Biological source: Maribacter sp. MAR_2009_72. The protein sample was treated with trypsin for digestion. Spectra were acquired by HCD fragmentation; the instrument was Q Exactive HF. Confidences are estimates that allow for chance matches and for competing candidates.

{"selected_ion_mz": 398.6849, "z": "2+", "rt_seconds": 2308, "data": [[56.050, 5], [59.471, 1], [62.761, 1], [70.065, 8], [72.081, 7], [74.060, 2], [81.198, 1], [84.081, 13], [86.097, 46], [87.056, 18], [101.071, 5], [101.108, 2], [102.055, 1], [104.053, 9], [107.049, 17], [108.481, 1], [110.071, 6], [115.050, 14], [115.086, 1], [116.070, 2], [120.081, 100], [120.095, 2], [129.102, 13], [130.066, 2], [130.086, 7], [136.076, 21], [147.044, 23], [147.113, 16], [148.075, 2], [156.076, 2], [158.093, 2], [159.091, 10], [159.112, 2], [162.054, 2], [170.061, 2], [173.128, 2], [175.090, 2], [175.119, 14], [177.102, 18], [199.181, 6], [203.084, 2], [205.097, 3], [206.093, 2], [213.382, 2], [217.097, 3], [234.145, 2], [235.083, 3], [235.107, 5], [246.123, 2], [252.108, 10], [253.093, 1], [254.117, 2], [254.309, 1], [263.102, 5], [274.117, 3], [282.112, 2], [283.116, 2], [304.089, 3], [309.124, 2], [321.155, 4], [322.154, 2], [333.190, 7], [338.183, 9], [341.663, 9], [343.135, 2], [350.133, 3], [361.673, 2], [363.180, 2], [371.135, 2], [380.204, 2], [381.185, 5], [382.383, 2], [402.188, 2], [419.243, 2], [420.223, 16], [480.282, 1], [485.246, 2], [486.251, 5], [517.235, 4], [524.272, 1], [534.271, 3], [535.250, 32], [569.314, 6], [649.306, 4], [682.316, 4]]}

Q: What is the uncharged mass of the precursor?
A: By the relation M = (m/z − 1.00728) × 2, M is 795.355 Da.

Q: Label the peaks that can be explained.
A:
84.081 imm(K-NH3)
87.056 a2
101.108 imm(K)
115.050 b2
120.081 imm(F)
129.102 y1-H2O
130.086 y1-NH3
147.113 y1
159.091 imm(W)
333.190 y2
341.663 y5²⁺
350.133 int(FDS)
420.223 y3
517.235 y4-H2O
535.250 y4
682.316 y5

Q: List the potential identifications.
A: GGFDSWK
How sure: 0.98

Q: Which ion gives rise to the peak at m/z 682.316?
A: That's y5 at m/z 682.316, in other words the last 5 residues (FDSWK), charge 1+.

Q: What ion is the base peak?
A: m/z 120.081 = imm(F); the immonium ion of phenylalanine.

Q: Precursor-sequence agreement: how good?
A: +0.1 ppm, based on a calculated m/z of 398.6849.

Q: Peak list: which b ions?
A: b2.